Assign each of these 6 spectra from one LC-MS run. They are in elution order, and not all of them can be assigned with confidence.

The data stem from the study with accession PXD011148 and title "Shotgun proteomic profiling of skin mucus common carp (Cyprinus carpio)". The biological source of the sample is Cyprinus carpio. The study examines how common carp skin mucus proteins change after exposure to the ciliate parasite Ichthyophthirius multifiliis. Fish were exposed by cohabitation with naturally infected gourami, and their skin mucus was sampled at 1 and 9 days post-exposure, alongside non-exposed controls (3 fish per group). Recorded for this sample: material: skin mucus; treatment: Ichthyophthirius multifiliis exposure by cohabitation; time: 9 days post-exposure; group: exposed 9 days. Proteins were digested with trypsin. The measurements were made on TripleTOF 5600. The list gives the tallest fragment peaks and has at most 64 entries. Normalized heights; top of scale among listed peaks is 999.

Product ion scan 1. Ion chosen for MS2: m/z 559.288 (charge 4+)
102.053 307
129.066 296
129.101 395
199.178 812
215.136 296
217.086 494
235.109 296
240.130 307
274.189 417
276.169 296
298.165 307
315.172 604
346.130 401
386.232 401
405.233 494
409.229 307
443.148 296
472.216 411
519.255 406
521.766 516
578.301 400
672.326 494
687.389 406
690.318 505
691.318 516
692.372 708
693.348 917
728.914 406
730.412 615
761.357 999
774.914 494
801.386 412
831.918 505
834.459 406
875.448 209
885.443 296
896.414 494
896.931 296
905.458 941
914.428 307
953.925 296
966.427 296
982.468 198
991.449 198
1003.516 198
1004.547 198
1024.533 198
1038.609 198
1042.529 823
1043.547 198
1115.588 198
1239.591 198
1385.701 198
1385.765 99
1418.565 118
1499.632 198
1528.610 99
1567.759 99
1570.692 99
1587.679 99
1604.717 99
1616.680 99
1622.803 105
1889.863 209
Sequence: not identified
Neutral mass: 2233.123 Da

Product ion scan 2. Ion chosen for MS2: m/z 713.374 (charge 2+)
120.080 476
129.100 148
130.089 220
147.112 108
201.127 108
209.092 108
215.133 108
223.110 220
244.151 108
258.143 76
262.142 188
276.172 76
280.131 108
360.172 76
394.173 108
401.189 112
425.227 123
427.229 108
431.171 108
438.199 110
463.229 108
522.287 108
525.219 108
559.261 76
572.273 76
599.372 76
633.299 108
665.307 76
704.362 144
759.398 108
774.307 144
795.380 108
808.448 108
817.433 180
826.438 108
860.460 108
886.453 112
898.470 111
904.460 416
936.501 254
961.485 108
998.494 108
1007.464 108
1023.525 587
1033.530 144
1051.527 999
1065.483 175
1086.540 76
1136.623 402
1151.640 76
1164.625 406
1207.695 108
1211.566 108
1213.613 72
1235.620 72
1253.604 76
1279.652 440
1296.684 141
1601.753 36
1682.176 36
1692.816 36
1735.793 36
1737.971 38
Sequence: unidentified
Neutral mass: 1424.733 Da

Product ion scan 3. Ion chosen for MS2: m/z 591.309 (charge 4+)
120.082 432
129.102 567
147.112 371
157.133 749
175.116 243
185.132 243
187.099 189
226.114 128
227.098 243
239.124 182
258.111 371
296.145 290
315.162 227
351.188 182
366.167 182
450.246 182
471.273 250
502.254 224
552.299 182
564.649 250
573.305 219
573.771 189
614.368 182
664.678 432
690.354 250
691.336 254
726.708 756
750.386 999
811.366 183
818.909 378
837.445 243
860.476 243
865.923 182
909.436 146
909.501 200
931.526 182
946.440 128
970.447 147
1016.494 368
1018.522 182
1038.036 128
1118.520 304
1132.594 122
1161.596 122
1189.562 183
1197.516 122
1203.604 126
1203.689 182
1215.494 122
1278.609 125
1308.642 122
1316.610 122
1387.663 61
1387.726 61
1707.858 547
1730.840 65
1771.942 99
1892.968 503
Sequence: LAADVGKAGAEREFSGLGNC[+57.0215]LVK - probable
Molecular formula: C101H168N30O33S
Share of listed intensity explained: 48%
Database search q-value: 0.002
Neutral mass: 2361.207 Da
Annotation: 120.08 [F immonium], 129.10 [y1-18], 147.11 [y1], 157.13 [a2], 185.13 [b2], 258.11 [int. AAD], 664.68 [y19^3], 690.35 [y6], 726.71 [y21^3], 750.39 [y22^3], 818.91 [y15^2], 837.45 [b10-17], 860.48 [y8], 1707.86 [y16], 1892.97 [y18]

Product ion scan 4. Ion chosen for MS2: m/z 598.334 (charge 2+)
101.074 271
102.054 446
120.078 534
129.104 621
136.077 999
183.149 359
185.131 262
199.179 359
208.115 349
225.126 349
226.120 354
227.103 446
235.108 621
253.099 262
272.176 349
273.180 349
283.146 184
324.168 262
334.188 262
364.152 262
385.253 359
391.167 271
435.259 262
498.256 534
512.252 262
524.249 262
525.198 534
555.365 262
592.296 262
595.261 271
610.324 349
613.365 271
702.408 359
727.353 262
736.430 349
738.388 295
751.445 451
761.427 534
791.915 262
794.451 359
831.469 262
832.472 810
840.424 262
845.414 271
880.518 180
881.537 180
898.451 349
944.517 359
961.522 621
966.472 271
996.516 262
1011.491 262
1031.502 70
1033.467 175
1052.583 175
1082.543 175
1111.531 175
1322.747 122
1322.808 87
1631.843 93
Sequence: unidentified
Neutral mass: 1194.653 Da

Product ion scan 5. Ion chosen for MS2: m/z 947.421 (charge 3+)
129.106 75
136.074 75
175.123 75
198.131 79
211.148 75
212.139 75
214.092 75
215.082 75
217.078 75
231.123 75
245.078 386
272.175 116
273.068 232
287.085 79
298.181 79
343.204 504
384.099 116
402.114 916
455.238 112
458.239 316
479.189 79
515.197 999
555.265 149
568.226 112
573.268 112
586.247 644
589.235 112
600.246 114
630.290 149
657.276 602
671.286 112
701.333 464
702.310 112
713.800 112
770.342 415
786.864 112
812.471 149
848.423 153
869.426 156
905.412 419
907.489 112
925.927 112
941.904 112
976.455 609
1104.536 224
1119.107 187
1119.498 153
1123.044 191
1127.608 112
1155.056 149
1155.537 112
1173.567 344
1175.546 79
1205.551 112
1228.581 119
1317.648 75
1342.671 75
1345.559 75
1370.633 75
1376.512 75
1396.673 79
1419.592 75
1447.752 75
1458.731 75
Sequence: no confident match
Neutral mass: 2839.241 Da

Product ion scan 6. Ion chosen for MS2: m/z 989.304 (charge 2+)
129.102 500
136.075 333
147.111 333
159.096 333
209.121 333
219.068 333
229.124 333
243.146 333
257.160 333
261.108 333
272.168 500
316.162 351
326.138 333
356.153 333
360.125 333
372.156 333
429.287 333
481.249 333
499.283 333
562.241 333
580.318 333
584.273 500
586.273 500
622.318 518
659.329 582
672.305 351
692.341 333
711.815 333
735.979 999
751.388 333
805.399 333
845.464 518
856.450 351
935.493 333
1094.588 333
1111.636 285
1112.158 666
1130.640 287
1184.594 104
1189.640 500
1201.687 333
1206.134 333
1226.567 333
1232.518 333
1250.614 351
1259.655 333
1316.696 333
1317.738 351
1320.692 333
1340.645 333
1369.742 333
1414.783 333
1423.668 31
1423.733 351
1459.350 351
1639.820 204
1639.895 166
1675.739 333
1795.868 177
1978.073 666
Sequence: none found
Neutral mass: 1976.593 Da